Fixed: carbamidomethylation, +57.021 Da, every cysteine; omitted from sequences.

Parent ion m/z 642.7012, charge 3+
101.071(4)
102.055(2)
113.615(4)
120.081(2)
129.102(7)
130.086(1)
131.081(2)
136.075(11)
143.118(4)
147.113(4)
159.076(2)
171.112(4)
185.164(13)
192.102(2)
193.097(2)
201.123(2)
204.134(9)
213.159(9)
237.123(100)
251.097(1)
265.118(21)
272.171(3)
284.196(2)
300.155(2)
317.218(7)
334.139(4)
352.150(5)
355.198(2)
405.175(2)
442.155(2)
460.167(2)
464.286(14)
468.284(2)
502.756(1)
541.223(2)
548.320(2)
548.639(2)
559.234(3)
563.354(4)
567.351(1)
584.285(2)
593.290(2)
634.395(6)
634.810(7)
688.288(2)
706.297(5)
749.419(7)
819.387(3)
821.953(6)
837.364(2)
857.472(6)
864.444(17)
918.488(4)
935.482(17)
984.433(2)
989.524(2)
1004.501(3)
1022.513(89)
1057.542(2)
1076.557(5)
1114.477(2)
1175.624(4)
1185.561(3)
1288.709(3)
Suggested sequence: VIAPGTVIVSAGGEVSDVKK
Certainty: fairly high, 90%
Chemical formula: C85H148N22O28
Cleavages seen: 8 of 19
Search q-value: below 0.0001
From protein: Phosphoribosylformylglycinamidine synthase (purL, A0A6N2TJN0)
Residues: 737-756
Species: Bacteroides intestinalis
Fragment annotation: 102.055 imm. E; 129.102 y1-18; 130.086 y1-17; 147.113 y1; 185.164 a2; 213.159 b2; 284.196 b3; 821.953 y17^2+; 857.472 y18^2+; 918.488 y9; 989.524 y10; 1076.557 y11; 1175.624 y12; 1288.709 y13

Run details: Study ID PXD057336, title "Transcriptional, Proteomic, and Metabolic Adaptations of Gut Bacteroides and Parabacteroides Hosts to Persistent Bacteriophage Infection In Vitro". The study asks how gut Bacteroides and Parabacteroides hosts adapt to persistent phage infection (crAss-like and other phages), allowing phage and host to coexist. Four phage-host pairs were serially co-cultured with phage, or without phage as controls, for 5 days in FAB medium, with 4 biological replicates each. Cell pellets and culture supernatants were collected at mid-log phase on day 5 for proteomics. The digestion used trypsin. MS2 spectra: HCD, acquired on Orbitrap Exploris 480.